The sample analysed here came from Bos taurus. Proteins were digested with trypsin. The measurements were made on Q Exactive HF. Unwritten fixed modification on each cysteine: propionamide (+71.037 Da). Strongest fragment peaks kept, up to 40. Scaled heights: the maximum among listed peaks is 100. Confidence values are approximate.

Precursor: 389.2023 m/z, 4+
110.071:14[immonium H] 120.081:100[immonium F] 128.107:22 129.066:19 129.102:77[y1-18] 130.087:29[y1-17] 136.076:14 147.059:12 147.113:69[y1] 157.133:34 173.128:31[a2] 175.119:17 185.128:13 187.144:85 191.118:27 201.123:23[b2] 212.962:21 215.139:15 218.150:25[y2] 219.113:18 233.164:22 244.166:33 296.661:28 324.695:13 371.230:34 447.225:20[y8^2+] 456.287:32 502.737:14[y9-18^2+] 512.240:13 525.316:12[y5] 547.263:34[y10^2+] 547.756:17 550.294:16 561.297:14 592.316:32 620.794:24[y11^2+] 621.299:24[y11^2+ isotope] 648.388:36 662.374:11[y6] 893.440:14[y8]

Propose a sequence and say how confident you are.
{"VTIFAEGCHGHLAK": "very high, 99%"}

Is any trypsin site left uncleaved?
No.

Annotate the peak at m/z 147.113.
mz=147.113; ion=y1; description=the last residue (K), charge 1+

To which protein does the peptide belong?
Electron transfer flavoprotein-ubiquinone oxidoreductase, mitochondrial (ETFDH, Q2KIG0), residues 241 to 254.

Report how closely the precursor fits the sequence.
Theory gives m/z 389.2028; the error is then -1.2 ppm.